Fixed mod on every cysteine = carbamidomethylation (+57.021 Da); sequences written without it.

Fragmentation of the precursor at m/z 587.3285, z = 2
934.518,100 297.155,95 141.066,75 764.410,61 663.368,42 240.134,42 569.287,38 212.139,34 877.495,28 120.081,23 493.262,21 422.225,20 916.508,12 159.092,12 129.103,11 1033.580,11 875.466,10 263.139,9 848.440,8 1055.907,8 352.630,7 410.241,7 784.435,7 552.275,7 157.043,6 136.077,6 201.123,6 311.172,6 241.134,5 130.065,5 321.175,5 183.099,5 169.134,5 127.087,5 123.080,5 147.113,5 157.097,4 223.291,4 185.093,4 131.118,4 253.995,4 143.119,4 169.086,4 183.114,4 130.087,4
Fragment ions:
| m/z | ion |
|---|---|
| 147.113 | y1 |
| 321.175 | y3 |
| 422.225 | y4 |
| 493.262 | y5 |
| 663.368 | y7 |
| 764.410 | y8 |
| 877.495 | y9 |
| 934.518 | y10 |
| 1033.580 | y11 |
| 141.066 | b1 |
| 240.134 | b2 |
| 297.155 | b3 |
| 410.241 | b4 |
| 129.103 | y1-H2O |
| 130.087 | y1-NH3 |
| 916.508 | y10-H2O |
| 212.139 | a2 |
| 157.097 | internal VG |
Suggested sequence: [Carbamyl]-PVGLTGLATSSK
Est. probability: 0.99
Competing matches: -
Matched intensity: 73%
Backbone bonds with an ion: 9 of 11
Organism: Homo sapiens
Observed mass: 1172.642 Da

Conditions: The sample under study is from Homo sapiens. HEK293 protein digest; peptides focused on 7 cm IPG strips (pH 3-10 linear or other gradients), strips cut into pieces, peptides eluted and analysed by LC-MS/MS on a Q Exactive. Conditions of this sample: run type: fraction series; strain: HEK293; material: cells; fraction: 11. The peptides result from digestion with trypsin. The technique used to fragment the peptides was HCD.